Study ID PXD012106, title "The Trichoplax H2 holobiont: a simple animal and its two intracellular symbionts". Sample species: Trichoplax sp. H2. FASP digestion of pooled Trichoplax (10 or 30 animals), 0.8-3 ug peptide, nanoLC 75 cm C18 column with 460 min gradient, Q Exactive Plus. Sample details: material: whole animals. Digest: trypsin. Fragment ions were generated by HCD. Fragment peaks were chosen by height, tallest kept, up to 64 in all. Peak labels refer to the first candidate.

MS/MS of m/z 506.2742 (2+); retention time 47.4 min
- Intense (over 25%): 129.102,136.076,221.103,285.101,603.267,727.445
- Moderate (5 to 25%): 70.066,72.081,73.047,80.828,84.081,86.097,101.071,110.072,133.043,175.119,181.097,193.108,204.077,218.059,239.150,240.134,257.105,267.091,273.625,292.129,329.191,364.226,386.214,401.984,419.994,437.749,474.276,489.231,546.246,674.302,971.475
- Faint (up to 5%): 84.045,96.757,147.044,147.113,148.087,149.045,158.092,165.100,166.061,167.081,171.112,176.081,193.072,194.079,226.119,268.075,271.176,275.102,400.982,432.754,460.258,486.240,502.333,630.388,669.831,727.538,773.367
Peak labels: 70.066 imm. P, 84.045 imm. Q-NH3, 86.097 imm. L/I, 101.071 imm. Q, 110.072 imm. H, 158.092 y1-NH3, 175.119 y1, 221.103 b2-CH4SO, 257.105 a2, 267.091 b2-H2O, 271.176 y2-NH3, 285.101 b2, 364.226 y6^2, 432.754 y7^2, 474.276 p-CH4SO^2, 502.333 y4, 630.388 y5, 727.445 y6
Match: M(+15.99)HPQTIIR [99%]
Error: +0.7 ppm | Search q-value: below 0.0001 | Measured neutral mass: 1010.534 Da | Residues the ladder does not order: T5-I7
Another precursor seems to contribute: YQQKPTVAGC(+57.02)GPGR (3+), giving 292.129 b2, 329.191 y3, 386.214 y4, 546.246 y5, 603.267 y6, 674.302 y7, 773.367 y8, 971.475 y10